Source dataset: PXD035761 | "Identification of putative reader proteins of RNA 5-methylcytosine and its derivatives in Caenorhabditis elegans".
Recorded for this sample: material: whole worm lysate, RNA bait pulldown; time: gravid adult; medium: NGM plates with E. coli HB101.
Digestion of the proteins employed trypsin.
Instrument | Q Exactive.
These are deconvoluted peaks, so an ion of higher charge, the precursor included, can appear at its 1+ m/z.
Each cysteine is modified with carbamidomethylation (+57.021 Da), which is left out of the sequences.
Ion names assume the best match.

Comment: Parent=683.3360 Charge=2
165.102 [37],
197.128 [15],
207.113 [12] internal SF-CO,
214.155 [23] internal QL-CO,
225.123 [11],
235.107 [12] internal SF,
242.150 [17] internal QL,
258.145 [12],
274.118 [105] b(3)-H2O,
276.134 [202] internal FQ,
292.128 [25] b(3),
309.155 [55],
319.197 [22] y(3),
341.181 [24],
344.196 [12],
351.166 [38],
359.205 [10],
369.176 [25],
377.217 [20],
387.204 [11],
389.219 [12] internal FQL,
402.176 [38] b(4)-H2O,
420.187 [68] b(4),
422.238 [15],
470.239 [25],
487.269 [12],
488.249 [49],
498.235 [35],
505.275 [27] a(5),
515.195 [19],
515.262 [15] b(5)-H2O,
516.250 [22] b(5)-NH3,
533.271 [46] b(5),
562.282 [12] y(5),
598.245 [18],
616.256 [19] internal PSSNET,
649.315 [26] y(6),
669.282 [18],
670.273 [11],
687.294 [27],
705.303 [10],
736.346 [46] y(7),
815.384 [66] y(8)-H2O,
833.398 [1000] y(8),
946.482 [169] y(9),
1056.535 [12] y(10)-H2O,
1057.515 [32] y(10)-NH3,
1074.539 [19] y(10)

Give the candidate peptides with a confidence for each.
  GSFQLPSSNETAK 0.99

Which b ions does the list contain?
b3, b4 and b5.